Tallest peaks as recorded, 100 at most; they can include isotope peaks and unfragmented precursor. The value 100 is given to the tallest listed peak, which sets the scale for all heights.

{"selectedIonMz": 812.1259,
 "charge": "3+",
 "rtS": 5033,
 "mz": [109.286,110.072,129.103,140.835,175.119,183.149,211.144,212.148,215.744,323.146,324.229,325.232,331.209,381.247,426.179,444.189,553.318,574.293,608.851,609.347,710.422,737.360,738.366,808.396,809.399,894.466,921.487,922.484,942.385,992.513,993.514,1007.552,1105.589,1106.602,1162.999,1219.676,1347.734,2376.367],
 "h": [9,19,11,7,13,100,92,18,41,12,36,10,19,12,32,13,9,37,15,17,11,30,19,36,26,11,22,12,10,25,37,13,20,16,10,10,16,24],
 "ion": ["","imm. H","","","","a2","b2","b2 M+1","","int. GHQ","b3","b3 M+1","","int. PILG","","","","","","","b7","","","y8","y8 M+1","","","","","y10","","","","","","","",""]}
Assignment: LPILGICLGHQLIALAYGGEVGRA 60%; alternatively none of these 40%
Measured neutral mass: 2433.356 Da

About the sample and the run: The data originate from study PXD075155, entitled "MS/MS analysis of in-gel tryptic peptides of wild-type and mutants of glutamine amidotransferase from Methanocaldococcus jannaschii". The sample analysed here came from Methanocaldococcus jannaschii. Sample conditions: material: purified recombinant glutamine amidotransferase, in-gel tryptic peptides; genotype: D110N substitution. Proteolysis was carried out with trypsin. Tandem mass spectra were obtained on Q Exactive HF.